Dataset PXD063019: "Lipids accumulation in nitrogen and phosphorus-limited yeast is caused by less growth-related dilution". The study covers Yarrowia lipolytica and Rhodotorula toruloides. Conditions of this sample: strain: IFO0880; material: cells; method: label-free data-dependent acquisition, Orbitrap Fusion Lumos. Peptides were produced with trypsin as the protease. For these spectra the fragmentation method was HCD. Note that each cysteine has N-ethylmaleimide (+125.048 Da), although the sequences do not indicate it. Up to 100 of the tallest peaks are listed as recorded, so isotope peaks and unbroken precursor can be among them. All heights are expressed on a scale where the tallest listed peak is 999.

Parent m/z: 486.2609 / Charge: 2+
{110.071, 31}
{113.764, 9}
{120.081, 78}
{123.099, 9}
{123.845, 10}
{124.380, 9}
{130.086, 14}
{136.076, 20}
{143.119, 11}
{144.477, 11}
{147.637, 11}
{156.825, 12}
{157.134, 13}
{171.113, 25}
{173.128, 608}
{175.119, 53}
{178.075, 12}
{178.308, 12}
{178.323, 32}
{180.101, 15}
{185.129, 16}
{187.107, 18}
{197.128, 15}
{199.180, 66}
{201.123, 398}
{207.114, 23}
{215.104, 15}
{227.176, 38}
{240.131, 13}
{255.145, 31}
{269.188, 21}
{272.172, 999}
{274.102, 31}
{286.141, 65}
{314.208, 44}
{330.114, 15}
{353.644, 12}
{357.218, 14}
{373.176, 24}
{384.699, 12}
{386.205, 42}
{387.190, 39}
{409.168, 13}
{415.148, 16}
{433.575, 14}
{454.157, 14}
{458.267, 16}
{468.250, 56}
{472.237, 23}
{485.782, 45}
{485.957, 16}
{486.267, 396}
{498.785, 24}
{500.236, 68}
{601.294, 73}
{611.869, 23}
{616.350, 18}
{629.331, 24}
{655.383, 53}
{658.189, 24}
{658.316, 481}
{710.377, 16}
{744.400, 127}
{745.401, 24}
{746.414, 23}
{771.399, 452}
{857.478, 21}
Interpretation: SLLGDVDPR - secure
Elemental formula: C41H70N12O15
Calculated mass: 970.5084 Da
Precursor error: -1.1 ppm
Share of listed intensity explained: 69%
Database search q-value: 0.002
Specificity: one end was not made by the enzyme
Order not shown by the fragments: S1-L2, D5-D7
Assignments: y1 at 175.12; y2 at 272.17; y5 at 601.29; y6 at 658.32; y7 at 771.40; y7++ at 386.21; b2 at 201.12; b3 at 314.21; y2-NH3 at 255.15; b5-H2O at 468.25; a2 at 173.13; int. LG-CO at 143.12; int. LG at 171.11; int. DV-CO at 187.11; int. LL-CO at 199.18; int. DV at 215.10; int. LL at 227.18; int. LGD at 286.14